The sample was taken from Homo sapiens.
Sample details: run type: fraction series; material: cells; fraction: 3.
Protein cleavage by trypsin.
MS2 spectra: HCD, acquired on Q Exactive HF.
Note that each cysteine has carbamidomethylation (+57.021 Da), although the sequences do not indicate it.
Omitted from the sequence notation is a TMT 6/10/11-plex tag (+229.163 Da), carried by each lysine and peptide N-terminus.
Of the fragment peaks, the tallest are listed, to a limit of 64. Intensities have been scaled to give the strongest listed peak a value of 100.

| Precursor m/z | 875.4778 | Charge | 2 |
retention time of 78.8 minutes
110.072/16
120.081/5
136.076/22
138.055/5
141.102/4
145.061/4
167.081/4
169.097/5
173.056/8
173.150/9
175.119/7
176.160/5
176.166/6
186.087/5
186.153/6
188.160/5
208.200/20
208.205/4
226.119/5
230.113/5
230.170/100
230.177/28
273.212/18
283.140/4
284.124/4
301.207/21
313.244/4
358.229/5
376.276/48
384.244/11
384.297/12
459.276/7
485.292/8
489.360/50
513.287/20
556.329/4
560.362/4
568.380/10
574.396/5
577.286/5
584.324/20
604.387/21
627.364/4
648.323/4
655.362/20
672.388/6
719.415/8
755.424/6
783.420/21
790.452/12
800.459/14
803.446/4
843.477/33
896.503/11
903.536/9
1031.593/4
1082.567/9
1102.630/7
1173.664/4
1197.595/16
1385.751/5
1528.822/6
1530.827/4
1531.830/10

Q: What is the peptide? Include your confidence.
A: AM(ox)EAAQLADDLK (prob. 99%)

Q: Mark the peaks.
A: 230.170: tag ion; 273.212: a(1); 301.207: b(1); 376.276: y(1); 384.244: b(2)-64; 489.360: y(2); 513.287: b(3)-64; 577.286: b(3); 584.324: b(4)-64; 604.387: y(3); 648.323: b(4); 655.362: b(5)-64; 719.415: y(4); 783.420: b(6)-64; 790.452: y(5); 843.477: precursor-64(2+); 896.503: b(7)-64; 903.536: y(6); 1031.593: y(7); 1082.567: b(9)-64; 1102.630: y(8); 1173.664: y(9); 1197.595: b(10)-64; 1385.751: y(11)-64

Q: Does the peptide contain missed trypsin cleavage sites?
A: No missed cleavages.

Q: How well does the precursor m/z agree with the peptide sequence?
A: Compared with the calculated m/z (875.4765), the error amounts to +1.5 ppm.

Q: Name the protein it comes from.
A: E3 ubiquitin-protein ligase BRE1A (RNF20, Q5VTR2), residues 837 to 848.